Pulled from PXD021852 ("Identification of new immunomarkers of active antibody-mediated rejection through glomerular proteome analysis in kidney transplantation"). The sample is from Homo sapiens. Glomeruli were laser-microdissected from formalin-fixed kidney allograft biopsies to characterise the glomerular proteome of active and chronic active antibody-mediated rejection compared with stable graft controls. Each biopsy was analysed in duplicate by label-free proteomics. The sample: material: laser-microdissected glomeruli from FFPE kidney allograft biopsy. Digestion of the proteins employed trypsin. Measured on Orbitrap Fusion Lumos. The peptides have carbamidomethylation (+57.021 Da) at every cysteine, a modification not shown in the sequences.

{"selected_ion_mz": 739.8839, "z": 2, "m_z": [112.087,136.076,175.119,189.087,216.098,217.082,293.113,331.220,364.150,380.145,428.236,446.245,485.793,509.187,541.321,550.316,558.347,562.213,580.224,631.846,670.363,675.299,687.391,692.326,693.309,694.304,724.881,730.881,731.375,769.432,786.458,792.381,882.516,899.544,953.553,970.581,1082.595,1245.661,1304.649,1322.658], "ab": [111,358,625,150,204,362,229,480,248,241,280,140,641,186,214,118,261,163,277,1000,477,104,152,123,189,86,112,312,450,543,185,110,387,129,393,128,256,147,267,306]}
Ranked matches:
  SQ(deam)YEALVEINRR - very high
Elemental formula: C63H103N19O22 | Matched intensity: 91% | Cleavages seen: 9 of 11 | Protein match: Keratin, type I cuticular Ha4 (KRT34, O76011) | Position in protein: 230-241 | Taxon: Homo sapiens | Measured neutral mass: 1477.753 Da | Stretches of unproven order: S1-Q2, I9-N10
Fragment ions:
m/z 112.087: Imm-R-17
m/z 136.076: Imm-Y
m/z 175.119: y1
m/z 189.087: a2
m/z 217.082: b2
m/z 293.113: internal Q(deam)Y
m/z 331.220: y2
m/z 364.150: internal YEA
m/z 380.145: b3
m/z 428.236: y3-17
m/z 485.793: y8^2
m/z 509.187: b4
m/z 541.321: y4-17
m/z 550.316: y9^2
m/z 558.347: y4
m/z 562.213: b5-18
m/z 580.224: b5
m/z 631.846: y10^2
m/z 670.363: y5-17
m/z 675.299: b6-18
m/z 687.391: y5
m/z 693.309: b6
m/z 730.881: precursor-18^2
m/z 731.375: precursor-17^2
m/z 769.432: y6-17
m/z 786.458: y6
m/z 792.381: b7
m/z 882.516: y7-17
m/z 899.544: y7
m/z 953.553: y8-17
m/z 970.581: y8
m/z 1082.595: y9-17
m/z 1245.661: y10-17
m/z 1304.649: b11